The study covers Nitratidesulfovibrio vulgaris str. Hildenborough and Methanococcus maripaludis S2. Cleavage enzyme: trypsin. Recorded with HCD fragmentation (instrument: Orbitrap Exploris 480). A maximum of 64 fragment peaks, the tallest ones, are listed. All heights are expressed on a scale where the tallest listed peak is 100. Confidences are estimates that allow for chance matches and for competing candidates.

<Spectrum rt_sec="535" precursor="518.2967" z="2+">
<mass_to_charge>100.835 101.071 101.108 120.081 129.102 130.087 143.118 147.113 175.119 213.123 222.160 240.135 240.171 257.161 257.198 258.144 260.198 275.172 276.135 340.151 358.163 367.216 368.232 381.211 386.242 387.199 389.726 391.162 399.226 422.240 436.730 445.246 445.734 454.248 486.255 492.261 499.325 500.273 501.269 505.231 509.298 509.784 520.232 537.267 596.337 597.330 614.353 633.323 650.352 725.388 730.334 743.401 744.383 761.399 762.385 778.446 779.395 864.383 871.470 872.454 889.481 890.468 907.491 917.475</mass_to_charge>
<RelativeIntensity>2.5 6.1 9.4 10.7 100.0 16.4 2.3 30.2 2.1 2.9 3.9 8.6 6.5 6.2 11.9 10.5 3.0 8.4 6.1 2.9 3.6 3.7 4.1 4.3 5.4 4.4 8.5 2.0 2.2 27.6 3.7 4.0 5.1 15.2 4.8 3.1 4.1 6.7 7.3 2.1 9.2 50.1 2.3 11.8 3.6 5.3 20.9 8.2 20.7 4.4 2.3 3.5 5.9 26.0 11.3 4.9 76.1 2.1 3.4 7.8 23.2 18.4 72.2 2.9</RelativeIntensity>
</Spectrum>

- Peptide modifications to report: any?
  No modification to report.

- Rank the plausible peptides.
  KKELDFQK
Confidence in the match: almost certain

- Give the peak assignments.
  147.113: y1, 275.172: y2, 422.240: y3, 537.267: y4, 650.352: y5, 779.395: y6, 907.491: y7, 454.248: y7++, 257.198: b2, 386.242: b3, 499.325: b4, 614.353: b5, 381.211: b6++, 889.481: b7, 445.246: b7++, 129.102: y1-H2O, 130.087: y1-NH3, 257.161: y2-H2O, 258.144: y2-NH3, 633.323: y5-NH3, 890.468: y7-NH3, 445.734: y7-NH3++, 240.171: b2-NH3, 368.232: b3-H2O, 596.337: b5-H2O, 597.330: b5-NH3, 871.470: b7-H2O, 872.454: b7-NH3, 436.730: b7-NH3++, 101.108: a1, 509.784: precursor-NH3++, 276.135: int FQ, 340.151: int ELD-H2O, 358.163: int ELD, 391.162: int DFQ, 486.255: int KELD, 505.231: int ELDF, 101.071: immonium Q, 120.081: immonium F

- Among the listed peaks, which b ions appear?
  b2, b3, b4, b5, b6 and b7.

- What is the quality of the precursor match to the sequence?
  The calculated m/z comes out at 518.2953, for an error of +2.7 ppm.

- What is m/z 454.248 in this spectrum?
  m/z 454.248, ion y7++, the last 7 residues (KELDFQK), charge 2+.

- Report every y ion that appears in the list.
  y1, y2, y3, y4, y5, y6 and y7.